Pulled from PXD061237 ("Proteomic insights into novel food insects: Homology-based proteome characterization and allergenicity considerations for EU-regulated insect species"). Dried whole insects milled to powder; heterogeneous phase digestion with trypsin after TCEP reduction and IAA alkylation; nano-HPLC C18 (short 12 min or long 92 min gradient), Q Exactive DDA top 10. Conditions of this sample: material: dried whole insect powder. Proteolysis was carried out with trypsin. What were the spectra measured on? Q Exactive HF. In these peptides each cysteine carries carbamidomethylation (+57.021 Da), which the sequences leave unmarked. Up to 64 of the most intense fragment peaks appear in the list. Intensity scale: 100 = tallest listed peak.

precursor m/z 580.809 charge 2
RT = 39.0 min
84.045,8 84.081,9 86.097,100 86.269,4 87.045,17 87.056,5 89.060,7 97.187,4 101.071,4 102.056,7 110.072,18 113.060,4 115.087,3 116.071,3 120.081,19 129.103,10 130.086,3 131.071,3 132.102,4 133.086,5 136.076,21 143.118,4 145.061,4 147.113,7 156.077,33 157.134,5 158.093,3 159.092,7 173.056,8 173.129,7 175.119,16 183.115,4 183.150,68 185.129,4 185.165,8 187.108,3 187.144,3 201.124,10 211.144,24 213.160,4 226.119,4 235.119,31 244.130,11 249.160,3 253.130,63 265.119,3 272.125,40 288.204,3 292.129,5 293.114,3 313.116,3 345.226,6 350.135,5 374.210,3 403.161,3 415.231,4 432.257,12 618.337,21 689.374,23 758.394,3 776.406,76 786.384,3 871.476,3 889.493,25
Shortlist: {"GDVLSAWSGIR": "99%"}
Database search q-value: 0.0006 | Neutral mass: 1159.603 Da
Peak identities:
84.045,8[?] 84.081,9[?] 86.097,100[Imm-L/I] 86.269,4[?] 87.045,17[?] 87.056,5[?] 89.060,7[?] 97.187,4[?] 101.071,4[?] 102.056,7[?] 110.072,18[?] 113.060,4[?] 115.087,3[?] 116.071,3[?] 120.081,19[?] 129.103,10[?] 130.086,3[?] 131.071,3[?] 132.102,4[?] 133.086,5[?] 136.076,21[?] 143.118,4[?] 145.061,4[a2] 147.113,7[?] 156.077,33[?] 157.134,5[?] 158.093,3[y1-17] 159.092,7[Imm-W] 173.056,8[b2] 173.129,7[int LS-28] 175.119,16[y1] 183.115,4[int LS-18] 183.150,68[?] 185.129,4[?] 185.165,8[int VL-28] 187.108,3[?] 187.144,3[?] 201.124,10[int LS] 211.144,24[?] 213.160,4[int VL] 226.119,4[?] 235.119,31[?] 244.130,11[a3] 249.160,3[?] 253.130,63[?] 265.119,3[?] 272.125,40[b3] 288.204,3[y2] 292.129,5[?] 293.114,3[?] 313.116,3[?] 345.226,6[y3] 350.135,5[?] 374.210,3[?] 403.161,3[?] 415.231,4[y4-17] 432.257,12[y4] 618.337,21[y5] 689.374,23[y6] 758.394,3[y7-18] 776.406,76[y7] 786.384,3[?] 871.476,3[y8-18] 889.493,25[y8]